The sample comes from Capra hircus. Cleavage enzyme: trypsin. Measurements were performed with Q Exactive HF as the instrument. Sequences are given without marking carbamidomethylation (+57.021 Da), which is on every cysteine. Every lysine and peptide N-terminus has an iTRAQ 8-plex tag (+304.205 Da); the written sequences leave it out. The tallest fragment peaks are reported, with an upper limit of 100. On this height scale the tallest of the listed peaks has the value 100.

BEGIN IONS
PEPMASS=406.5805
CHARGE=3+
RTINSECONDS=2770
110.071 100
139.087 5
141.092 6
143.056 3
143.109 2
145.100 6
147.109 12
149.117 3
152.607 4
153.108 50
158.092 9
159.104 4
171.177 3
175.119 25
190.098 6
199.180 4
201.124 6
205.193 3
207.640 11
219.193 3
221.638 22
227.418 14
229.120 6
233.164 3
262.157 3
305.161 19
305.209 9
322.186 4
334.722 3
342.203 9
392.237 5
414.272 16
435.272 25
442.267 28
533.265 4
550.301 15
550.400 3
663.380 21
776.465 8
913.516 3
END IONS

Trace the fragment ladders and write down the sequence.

The precursor is at m/z 406.5805, its charge is 3+, and its neutral mass is 1216.720 Da.

y series, reading in from the C-terminus, initial value water plus a proton (19.018):
y1 175.119: +156.101 = R
y2 322.186: +147.067 = F
y3 435.272: +113.086 = L/I
y4 550.301: +115.029 = D
y5 663.380: +113.079 = L/I
y6 776.465: +113.085 = L/I
Subtracting the last y ion from MH+: 441.26 = H with the terminal +304.21

Sequence matched: HILDIFR (theoretical mass 1216.723 Da). Note that the steps do not separate L from I.

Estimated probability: 99%
Annotated peaks: 110.071 imm(H), 158.092 y1-NH3, 175.119 y1, 201.124 internal LD-CO, 221.638 b1^2+, 229.120 internal LD, 305.161 y2-NH3, 322.186 y2, 334.722 b3^2+, 342.203 internal ILD, 392.237 b4^2+, 414.272 a1, 435.272 y3, 442.267 b1, 533.265 y4-NH3, 550.301 y4, 663.380 y5, 776.465 y6